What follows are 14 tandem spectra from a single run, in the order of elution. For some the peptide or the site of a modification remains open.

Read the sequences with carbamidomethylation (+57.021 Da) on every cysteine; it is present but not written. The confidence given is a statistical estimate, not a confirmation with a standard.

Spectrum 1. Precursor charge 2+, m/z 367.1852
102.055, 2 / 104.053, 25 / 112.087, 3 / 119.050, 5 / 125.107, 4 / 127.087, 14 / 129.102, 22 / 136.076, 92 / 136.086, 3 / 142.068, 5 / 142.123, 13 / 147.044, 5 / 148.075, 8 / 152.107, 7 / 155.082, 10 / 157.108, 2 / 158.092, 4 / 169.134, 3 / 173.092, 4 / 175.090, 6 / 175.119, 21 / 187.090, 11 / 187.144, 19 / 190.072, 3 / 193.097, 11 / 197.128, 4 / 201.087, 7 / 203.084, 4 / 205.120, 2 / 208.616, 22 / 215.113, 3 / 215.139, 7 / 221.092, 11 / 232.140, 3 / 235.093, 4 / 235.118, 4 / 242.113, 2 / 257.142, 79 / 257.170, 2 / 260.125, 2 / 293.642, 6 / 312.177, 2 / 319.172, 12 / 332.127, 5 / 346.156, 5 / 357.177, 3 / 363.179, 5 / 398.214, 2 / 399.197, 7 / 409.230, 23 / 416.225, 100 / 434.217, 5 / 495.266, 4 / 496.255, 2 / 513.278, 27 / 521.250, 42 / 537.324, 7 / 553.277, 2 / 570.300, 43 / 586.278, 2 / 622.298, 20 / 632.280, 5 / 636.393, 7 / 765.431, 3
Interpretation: YGPPGSR (98%)
Precursor mass error: +0.5 ppm
Explained intensity: 59%
Bond coverage: 5 of 6
Stretches of unproven order: G5-S6
Explained peaks:
416.225  y4+
136.076  imm(Y)
257.142  y5++
570.300  y6+
513.278  y5+
208.616  y4++
175.119  y1+
127.087  int(GP-CO)
319.172  y3+
193.097  a2+
221.092  b2+
155.082  int(GP)
399.197  y4-NH3+
158.092  y1-NH3+
203.084  b2-H2O+
495.266  y5-H2O+
112.087  imm(R-NH3)
398.214  y4-H2O+
553.277  y6-NH3+
496.255  y5-NH3+
242.113  int(PGS)
157.108  y1-H2O+

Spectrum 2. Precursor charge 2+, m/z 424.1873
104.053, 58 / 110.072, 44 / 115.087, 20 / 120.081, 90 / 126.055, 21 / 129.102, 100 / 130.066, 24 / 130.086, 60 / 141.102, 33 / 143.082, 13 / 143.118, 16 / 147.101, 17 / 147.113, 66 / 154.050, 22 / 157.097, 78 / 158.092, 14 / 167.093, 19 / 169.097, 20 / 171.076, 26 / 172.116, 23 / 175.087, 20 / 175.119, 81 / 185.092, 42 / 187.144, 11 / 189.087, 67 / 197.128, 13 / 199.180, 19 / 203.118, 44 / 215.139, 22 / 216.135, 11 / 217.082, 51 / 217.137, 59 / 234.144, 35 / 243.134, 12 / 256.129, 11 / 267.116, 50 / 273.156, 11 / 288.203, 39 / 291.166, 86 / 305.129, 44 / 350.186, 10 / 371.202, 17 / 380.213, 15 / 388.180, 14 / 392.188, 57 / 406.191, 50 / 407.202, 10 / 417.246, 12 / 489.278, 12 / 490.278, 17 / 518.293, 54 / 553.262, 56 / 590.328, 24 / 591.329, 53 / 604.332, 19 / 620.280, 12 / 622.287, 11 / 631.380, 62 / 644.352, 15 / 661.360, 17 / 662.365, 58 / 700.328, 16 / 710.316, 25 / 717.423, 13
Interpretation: M[+15.9949]FFDGSK (99%)
Precursor mass error: +2.2 ppm
Explained intensity: 35%
Bond coverage: 6 of 6
Stretches of unproven order: none
Explained peaks:
129.102  y1-H2O+
120.081  imm(F)
291.166  y3+
147.113  y1+
130.086  y1-NH3+
104.053  imm(M)
392.188  precursor-CH4SO++
553.262  y5+
406.191  y4+
267.116  a2+
234.144  y2+
700.328  y6+
388.180  y4-H2O+
216.135  y2-H2O+
273.156  y3-H2O+

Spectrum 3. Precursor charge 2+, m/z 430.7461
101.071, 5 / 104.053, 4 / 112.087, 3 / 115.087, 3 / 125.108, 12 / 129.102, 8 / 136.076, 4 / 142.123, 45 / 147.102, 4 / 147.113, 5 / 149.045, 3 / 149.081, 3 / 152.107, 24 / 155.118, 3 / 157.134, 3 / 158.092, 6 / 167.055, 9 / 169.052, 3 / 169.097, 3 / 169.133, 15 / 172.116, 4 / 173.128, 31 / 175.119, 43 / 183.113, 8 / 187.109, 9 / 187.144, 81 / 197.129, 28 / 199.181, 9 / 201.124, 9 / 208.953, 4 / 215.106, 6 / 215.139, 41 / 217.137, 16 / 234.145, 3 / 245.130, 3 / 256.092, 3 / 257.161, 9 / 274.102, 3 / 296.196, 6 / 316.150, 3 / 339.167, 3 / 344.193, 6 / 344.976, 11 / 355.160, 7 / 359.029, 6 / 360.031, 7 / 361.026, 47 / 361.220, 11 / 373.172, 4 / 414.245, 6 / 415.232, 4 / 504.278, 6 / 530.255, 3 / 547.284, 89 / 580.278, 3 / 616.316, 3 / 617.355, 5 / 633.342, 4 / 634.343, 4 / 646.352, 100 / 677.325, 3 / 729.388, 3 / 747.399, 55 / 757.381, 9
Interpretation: LTVDASVR (99%)
Precursor mass error: +1.5 ppm
Explained intensity: 64%
Bond coverage: 5 of 7
Stretches of unproven order: D4-A5, S6-V7
Explained peaks:
646.352  y6+
547.284  y5+
187.144  a2+
747.399  y7+
175.119  y1+
215.139  b2+
173.128  int(TV-CO)
197.129  b2-H2O+
361.220  y3+
187.109  int(SV)
201.124  int(TV)
257.161  y2-NH3+
183.113  int(TV-H2O)
414.245  y4-H2O+
344.193  y3-NH3+
296.196  b3-H2O+
158.092  y1-NH3+
415.232  y4-NH3+
373.172  int(VDAS)
169.097  int(SV-H2O)
530.255  y5-NH3+
729.388  y7-H2O+
316.150  int(TVD)
256.092  int(DAS-H2O)
274.102  int(DAS)
112.087  imm(R-NH3)

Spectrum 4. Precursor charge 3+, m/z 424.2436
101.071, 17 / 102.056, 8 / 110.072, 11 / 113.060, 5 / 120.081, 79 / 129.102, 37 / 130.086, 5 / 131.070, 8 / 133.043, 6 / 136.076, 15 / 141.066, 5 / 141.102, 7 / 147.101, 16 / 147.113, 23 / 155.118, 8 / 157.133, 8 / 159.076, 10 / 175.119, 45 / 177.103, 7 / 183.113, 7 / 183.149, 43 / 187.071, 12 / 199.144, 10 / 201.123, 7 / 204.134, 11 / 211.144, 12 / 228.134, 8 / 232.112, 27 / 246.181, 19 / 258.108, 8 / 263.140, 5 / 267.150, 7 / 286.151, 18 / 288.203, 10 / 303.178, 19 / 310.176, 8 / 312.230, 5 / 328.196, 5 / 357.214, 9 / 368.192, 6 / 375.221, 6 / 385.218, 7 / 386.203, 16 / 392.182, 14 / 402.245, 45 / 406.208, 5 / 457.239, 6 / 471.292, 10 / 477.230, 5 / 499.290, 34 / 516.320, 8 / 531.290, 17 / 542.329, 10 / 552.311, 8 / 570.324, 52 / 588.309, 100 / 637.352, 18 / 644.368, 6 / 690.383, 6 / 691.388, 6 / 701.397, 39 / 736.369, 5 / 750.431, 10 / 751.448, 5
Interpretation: KGAEIALGEVQR (99%)
Precursor mass error: +3.8 ppm
Explained intensity: 56%
Bond coverage: 8 of 11
Stretches of unproven order: K1-E4
Explained peaks:
588.309  y5+
120.081  b3-H2O++
570.324  b6+
402.245  y3+
175.119  y1+
701.397  y6+
499.290  b5+
303.178  y2+
286.151  y2-NH3+
531.290  y4+
101.071  imm(Q)
386.203  b4+
187.071  int(GE)
159.076  int(GE-CO)
471.292  a5+
542.329  a6+
102.056  imm(E)
228.134  int(VQ)
258.108  int(GAE)
552.311  b6-H2O+
385.218  y3-NH3+
368.192  b4-H2O+

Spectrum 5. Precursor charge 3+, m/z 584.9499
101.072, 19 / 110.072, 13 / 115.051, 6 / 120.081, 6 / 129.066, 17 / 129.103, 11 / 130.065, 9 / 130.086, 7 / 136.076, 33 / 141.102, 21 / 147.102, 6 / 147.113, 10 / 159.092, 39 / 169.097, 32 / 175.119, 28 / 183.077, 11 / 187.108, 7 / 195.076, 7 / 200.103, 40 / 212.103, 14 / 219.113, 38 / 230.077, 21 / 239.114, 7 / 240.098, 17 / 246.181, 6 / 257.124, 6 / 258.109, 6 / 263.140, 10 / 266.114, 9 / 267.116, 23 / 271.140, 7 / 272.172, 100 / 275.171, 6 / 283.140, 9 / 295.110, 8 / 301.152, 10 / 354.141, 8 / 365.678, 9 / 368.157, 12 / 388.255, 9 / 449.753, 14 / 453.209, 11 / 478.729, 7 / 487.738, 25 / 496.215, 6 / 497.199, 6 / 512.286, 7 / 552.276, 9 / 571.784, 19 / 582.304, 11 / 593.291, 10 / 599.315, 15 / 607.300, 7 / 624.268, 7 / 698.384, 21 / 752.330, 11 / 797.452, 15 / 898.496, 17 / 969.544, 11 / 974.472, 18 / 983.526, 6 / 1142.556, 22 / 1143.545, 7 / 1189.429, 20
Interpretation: GGDVNPAPAPFHTSTER (99%)
Precursor mass error: +2.9 ppm
Explained intensity: 21%
Bond coverage: 8 of 16
Stretches of unproven order: V4-P6, P8-A9, P10-F11, T13-E16
Explained peaks:
175.119  y1+
487.738  y8++
1142.556  y10+
230.077  b3+
571.784  y10++
974.472  y8+
110.072  imm(H)
593.291  y5+
283.140  int(NPA)
365.678  y6++
607.300  y11++
478.729  y8-H2O++
115.051  b2+
120.081  imm(F)
Likely interfering peptide: QQQEQQWVVSHEVK/3 at m/z 584.96, with y1+ 147.113, y2+ 246.181, b2+ 257.124, y4+ 512.286, y5+ 599.315, y6+ 698.384, y7+ 797.452, y8+ 983.526

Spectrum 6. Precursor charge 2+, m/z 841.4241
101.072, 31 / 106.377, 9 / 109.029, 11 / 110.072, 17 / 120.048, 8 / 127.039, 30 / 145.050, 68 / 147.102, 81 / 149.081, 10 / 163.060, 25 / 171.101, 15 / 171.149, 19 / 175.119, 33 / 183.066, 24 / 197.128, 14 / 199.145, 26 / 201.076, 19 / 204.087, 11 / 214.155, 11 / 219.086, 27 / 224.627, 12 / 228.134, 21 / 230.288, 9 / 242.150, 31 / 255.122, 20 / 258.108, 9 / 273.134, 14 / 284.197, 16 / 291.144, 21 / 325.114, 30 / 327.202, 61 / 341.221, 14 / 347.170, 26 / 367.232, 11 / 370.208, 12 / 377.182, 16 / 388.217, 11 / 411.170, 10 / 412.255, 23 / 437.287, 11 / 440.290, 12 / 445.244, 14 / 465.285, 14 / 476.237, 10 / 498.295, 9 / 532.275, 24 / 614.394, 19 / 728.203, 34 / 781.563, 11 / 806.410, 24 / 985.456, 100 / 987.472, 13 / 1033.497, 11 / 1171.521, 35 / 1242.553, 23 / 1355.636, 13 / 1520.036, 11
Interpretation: VVQLAGEPSGPDSGPGSK (90%)
Precursor mass error: +1.1 ppm
Explained intensity: 37%
Bond coverage: 8 of 17
Stretches of unproven order: G6-E7, P8-D12, P15-K18
Explained peaks:
985.456  y11+
327.202  b3+
1171.521  y13+
242.150  int(LAG)
101.072  imm(Q)
199.145  b2+
532.275  y6+
412.255  int(VQLA)
1242.553  y14+
171.149  a2+
341.221  int(VQL)
445.244  y5+
1355.636  y15+
440.290  b4+
370.208  y4-H2O+
388.217  y4+
258.108  int(AGE)

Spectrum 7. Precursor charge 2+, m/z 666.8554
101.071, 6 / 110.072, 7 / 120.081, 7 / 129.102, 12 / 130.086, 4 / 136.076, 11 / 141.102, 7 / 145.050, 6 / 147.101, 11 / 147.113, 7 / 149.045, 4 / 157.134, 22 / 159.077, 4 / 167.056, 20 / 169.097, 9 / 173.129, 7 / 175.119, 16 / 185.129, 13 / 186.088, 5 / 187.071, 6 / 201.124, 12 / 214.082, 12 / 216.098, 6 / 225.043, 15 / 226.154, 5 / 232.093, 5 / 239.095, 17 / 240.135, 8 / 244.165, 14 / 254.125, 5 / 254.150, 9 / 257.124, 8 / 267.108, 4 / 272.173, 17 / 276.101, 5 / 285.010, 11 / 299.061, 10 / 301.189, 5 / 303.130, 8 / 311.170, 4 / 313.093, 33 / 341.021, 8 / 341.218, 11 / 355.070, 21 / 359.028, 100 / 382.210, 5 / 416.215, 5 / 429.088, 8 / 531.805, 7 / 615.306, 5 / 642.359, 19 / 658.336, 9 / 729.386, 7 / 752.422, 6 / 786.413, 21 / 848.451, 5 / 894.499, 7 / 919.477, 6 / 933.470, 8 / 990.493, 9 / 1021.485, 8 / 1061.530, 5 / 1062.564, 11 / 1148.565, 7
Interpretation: NRFEQELQLR (60%)
Explained peaks:
175.119  y1+
1062.564  y8+
658.336  precursor-NH3++
120.081  imm(F)
101.071  imm(Q)
254.125  b2-NH3+

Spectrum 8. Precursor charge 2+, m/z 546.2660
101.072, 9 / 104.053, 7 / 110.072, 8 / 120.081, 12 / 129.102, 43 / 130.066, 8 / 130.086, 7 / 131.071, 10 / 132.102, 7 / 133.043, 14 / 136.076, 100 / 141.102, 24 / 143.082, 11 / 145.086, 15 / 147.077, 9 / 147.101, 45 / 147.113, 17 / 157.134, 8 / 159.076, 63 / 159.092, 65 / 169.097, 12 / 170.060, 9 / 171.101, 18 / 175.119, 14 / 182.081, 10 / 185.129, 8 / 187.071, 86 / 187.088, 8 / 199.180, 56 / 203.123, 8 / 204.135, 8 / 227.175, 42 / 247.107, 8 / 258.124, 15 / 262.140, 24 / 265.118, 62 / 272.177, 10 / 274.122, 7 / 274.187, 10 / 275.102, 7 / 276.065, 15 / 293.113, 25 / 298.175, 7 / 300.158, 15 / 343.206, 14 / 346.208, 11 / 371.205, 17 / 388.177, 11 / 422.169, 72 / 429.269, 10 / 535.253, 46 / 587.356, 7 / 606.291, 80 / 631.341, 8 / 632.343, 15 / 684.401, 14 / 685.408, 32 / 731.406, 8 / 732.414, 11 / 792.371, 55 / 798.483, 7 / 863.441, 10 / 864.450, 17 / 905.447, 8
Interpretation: DALWALCDK (99%)
Precursor mass error: +5.2 ppm
Explained intensity: 44%
Bond coverage: 7 of 8
Stretches of unproven order: D1-A2
Explained peaks:
187.071  b2+
606.291  y5+
422.169  y3+
159.092  imm(W)
159.076  a2+
792.371  y6+
535.253  y4+
129.102  y1-H2O+
262.140  y2+
371.205  int(ALW)
147.113  y1+
300.158  b3+
133.043  imm(C(cam))
388.177  y6-NH3++
905.447  y7+
130.086  y1-NH3+

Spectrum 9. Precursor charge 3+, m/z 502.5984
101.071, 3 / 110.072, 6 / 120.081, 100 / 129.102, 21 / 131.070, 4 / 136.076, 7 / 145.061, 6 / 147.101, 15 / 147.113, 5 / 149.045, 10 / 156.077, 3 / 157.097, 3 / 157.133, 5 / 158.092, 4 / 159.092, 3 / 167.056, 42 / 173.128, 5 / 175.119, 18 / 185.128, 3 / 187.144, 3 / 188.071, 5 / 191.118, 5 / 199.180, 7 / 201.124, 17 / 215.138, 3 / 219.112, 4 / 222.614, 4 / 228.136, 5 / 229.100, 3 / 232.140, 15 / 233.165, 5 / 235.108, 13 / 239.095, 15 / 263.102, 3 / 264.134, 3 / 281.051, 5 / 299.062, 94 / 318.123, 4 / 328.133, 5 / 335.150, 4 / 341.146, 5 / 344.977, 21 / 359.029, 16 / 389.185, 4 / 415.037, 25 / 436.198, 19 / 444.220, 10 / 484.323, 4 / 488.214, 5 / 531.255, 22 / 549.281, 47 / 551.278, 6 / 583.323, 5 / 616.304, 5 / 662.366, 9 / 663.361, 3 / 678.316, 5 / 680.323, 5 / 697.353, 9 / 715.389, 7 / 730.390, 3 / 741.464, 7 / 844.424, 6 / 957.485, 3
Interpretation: DIKPENFLLTCR (99%)
Precursor mass error: +1.7 ppm
Explained intensity: 34%
Bond coverage: 6 of 11
Stretches of unproven order: D1-N6
Explained peaks:
120.081  imm(F)
549.281  y4+
436.198  y3+
175.119  y1+
201.124  a2+
662.366  y5+
697.353  b6+
844.424  b7+
341.146  int(PEN)
680.323  b6-NH3+
488.214  int(PENF)
158.092  y1-NH3+
318.123  y2-NH3+
335.150  y2+

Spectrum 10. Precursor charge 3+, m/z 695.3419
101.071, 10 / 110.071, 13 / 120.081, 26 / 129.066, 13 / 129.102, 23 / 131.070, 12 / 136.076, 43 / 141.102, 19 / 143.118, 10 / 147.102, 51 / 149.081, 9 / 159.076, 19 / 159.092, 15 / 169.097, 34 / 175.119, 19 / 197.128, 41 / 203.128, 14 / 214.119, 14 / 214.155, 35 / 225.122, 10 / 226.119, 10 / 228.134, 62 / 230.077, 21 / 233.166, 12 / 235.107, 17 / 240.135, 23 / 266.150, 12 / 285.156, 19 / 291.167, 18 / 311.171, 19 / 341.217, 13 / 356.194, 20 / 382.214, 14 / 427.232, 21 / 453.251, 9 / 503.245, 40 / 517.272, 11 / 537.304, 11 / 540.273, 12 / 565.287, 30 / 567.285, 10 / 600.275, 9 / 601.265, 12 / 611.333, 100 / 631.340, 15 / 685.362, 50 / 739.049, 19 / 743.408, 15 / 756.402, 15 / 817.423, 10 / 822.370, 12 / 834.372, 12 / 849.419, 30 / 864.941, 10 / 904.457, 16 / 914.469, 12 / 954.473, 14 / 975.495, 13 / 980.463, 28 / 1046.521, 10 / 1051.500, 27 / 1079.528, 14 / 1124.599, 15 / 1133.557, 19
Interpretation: QIDNFYAVSAASWKPDGSK (90%)
Precursor mass error: +1.3 ppm
Explained intensity: 26%
Bond coverage: 8 of 18
Stretches of unproven order: Q1-V8, P15-D16, G17-K19
Explained peaks:
136.076  imm(Y)
503.245  y5+
214.155  a2+
120.081  imm(F)
129.102  y1-H2O+
1133.557  y11+
291.167  y3+
904.457  y8+
159.092  imm(W)
631.340  y6+
975.495  y9+
834.372  b7-H2O+
601.265  b5-NH3+
101.071  a1+
817.423  y7+
225.122  b2-NH3+
1046.521  y10+
567.285  y11++
600.275  b5-H2O+

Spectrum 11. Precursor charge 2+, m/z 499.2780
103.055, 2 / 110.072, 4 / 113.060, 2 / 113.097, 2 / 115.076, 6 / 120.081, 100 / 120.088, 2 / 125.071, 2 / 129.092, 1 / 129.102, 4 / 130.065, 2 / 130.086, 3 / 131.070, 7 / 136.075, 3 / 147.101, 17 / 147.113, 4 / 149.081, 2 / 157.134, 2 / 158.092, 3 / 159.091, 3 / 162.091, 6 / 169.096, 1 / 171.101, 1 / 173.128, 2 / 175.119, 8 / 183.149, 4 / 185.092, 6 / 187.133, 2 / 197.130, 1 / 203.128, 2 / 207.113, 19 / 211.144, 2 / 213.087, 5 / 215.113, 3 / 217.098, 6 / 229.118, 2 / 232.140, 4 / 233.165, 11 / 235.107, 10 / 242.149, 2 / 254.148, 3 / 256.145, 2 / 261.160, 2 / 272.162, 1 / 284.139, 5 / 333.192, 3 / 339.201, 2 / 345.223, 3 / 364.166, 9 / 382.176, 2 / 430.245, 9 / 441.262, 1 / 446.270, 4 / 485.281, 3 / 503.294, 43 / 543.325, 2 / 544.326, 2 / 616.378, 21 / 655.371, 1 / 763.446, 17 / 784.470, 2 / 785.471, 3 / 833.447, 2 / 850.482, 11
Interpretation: FSFLGTIGR (99%)
Precursor mass error: +2.2 ppm
Explained intensity: 68%
Bond coverage: 8 of 8
Stretches of unproven order: none
Explained peaks:
120.081  imm(F)
503.294  y5+
616.378  y6+
207.113  a2+
763.446  y7+
233.165  int(FL-CO)
850.482  y8+
235.107  b2+
364.166  b3-H2O+
175.119  y1+
217.098  b2-H2O+
446.270  y4+
232.140  y2+
485.281  y5-H2O+
345.223  y3+
215.113  y2-NH3+
254.148  int(LGT-H2O)
158.092  y1-NH3+
261.160  int(FL)
833.447  y8-NH3+
382.176  b3+
272.162  int(LGT)

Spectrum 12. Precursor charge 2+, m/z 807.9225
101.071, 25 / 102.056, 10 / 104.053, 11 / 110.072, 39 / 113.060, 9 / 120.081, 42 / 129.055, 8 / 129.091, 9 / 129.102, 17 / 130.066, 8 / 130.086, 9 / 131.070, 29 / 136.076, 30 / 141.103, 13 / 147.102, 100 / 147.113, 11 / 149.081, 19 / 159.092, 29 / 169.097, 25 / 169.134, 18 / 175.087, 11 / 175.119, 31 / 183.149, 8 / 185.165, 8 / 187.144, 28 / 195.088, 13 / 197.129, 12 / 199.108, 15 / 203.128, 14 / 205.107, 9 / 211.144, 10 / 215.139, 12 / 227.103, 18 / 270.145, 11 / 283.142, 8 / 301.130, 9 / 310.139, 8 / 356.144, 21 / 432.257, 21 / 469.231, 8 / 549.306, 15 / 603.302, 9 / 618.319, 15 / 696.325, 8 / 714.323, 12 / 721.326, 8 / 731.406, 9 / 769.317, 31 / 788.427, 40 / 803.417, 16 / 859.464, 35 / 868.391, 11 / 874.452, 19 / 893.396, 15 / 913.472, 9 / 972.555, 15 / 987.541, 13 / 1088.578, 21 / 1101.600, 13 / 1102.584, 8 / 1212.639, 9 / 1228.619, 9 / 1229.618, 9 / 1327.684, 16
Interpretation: VSTPEELAGLADGSIR (99%)
Precursor mass error: +2.7 ppm
Explained intensity: 24%
Bond coverage: 9 of 15
Stretches of unproven order: V1-T3, P4-E5, A11-D12, G13-I15
Explained peaks:
788.427  y8+
859.464  y9+
175.119  y1+
169.097  b2-H2O+
432.257  y4+
356.144  int(PEE)
1327.684  y13+
972.555  y10+
618.319  y6+
1101.600  y11+
270.145  b3-H2O+
102.056  imm(E)
731.406  y7+
469.231  int(PEEL)

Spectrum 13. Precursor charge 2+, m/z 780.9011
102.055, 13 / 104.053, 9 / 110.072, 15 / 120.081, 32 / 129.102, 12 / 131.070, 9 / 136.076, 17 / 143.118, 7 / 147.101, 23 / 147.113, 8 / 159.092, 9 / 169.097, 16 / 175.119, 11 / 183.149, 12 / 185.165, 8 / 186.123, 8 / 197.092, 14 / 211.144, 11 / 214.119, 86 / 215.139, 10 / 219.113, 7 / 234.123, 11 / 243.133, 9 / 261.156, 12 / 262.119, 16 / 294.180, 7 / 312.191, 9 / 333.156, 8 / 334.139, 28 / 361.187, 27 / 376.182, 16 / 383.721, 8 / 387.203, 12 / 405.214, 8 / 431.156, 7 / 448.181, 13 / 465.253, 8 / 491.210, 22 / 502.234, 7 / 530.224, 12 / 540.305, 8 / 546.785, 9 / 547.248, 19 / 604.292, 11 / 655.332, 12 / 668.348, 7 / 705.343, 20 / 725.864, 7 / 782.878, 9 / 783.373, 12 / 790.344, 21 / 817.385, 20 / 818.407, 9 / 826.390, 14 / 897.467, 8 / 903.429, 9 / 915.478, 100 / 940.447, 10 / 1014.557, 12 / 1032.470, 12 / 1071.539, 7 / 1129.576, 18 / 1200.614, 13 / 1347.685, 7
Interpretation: VNFADVPLTIDDGGK (99%)
Precursor mass error: +2.9 ppm
Explained intensity: 63%
Bond coverage: 11 of 14
Stretches of unproven order: V1-N2, P7-L8
Explained peaks:
915.478  y9+
214.119  b2+
120.081  imm(F)
334.139  int(FAD)
361.187  b3+
491.210  y5+
705.343  y7+
547.248  b5+
1129.576  y11+
376.182  y4+
262.119  int(NF)
197.092  b2-NH3+
448.181  int(NFAD)
1200.614  y12+
655.332  int(PLTIDD)
530.224  b5-NH3+
129.102  y1-H2O+
183.149  int(PL-CO)
261.156  y3+
604.292  y6+
211.144  int(PL)
234.123  int(NF-CO)
215.139  int(LT)
312.191  int(PLT)
333.156  int(NFA)
897.467  y9-H2O+
540.305  int(PLTID)
147.113  y1+
186.123  a2+
1347.685  y13+
294.180  int(PLT-H2O)
219.113  int(FA)

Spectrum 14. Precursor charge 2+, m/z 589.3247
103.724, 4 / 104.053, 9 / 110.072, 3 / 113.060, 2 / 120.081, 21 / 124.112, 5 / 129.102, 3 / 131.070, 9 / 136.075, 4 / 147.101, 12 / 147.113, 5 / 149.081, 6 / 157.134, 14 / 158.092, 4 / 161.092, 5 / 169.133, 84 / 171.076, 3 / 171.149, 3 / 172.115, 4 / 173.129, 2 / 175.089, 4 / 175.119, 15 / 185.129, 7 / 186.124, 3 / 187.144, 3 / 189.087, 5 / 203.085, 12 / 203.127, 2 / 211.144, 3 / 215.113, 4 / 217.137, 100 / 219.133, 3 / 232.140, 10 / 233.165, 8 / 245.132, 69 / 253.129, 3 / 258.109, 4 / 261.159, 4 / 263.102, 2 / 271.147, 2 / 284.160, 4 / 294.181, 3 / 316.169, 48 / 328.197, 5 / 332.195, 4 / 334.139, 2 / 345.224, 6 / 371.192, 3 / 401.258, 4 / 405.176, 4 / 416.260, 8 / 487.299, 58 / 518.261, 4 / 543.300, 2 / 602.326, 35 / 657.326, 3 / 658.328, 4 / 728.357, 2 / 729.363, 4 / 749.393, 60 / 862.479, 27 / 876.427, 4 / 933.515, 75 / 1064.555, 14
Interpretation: IMALFDAAIGR (99%)
Precursor mass error: +2.0 ppm
Explained intensity: 75%
Bond coverage: 10 of 10
Stretches of unproven order: none
Explained peaks:
217.137  a2+
933.515  y9+
245.132  b2+
749.393  y7+
487.299  y5+
316.169  b3+
602.326  y6+
862.479  y8+
120.081  imm(F)
175.119  y1+
1064.555  y10+
157.134  int(AL-CO)
203.085  int(MA)
232.140  y2+
104.053  imm(M)
233.165  int(LF-CO)
416.260  y4+
185.129  int(AL)
345.224  y3+
328.197  y3-NH3+
261.159  int(LF)
158.092  y1-NH3+
175.089  int(MA-CO)
258.109  int(DAA)
405.176  int(FDAA)
332.195  int(ALF)
215.113  y2-NH3+
371.192  int(DAAI)
334.139  int(FDA)
263.102  int(FD)

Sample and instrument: Origin (species): Chlamydomonas reinhardtii. Protein digestion was performed with trypsin. MS/MS on Q Exactive HF, fragmentation by HCD.